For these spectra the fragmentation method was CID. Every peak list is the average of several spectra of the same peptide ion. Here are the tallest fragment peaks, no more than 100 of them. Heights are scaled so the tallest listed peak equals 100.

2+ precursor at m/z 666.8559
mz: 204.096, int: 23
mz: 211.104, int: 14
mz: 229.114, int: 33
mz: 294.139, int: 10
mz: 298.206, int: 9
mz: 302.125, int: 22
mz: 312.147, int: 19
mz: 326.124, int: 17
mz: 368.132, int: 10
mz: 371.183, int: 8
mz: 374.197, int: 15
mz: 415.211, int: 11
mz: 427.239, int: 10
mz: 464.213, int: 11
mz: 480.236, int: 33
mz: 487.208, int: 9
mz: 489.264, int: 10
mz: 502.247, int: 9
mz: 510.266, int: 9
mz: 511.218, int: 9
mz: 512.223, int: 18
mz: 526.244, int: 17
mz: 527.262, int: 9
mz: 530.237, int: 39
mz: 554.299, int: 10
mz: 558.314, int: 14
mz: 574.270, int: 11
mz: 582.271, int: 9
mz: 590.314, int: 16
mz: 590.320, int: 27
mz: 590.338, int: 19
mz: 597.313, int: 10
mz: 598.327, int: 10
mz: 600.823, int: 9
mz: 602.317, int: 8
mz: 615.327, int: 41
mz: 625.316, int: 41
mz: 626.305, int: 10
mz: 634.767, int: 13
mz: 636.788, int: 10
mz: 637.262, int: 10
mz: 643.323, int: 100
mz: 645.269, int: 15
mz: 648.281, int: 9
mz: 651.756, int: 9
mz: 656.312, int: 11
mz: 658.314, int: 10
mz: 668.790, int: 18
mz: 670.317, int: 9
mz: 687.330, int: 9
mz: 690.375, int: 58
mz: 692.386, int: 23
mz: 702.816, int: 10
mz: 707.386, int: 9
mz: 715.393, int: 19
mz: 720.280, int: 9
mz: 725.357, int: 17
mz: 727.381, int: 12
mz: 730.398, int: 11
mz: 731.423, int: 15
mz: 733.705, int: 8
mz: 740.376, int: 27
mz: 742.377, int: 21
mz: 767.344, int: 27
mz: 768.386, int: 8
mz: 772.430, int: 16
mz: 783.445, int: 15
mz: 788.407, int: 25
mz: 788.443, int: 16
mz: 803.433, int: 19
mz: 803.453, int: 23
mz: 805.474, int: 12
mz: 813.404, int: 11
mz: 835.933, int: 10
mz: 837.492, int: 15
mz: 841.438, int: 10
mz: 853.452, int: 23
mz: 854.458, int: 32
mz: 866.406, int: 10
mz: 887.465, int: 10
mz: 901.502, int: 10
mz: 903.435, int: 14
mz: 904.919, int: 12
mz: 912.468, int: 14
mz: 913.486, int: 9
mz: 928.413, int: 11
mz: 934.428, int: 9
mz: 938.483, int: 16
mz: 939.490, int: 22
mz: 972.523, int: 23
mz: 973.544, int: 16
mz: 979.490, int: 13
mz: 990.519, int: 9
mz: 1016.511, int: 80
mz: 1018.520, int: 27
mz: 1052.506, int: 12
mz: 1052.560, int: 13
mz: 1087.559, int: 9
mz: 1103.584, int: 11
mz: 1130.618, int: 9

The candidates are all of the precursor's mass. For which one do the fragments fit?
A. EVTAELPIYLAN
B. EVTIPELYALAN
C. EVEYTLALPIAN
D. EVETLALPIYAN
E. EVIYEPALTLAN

Result: A, EVTAELPIYLAN. Number of matched b and y ions: 10 for A, 3 for B, 3 for C, 6 for D and 3 for E.

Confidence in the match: very strong
Fragment assignments: {"643.323": "b(6)", "1016.511": "b(9)", "690.375": "y(6)", "615.327": "a(6)", "625.316": "b(6)-H2O", "530.237": "b(5)", "229.114": "b(2)", "480.236": "y(4)", "740.376": "b(7)", "803.453": "y(7)", "204.096": "y(2)", "853.452": "b(8)", "302.125": "internal-TAE", "312.147": "b(3)-H2O", "512.223": "b(5)-H2O", "374.197": "internal-PIY", "211.104": "b(2)-H2O", "558.314": "internal-PIYLA", "415.211": "internal-TAEL", "502.247": "a(5)", "1087.559": "y(10)-NH3"}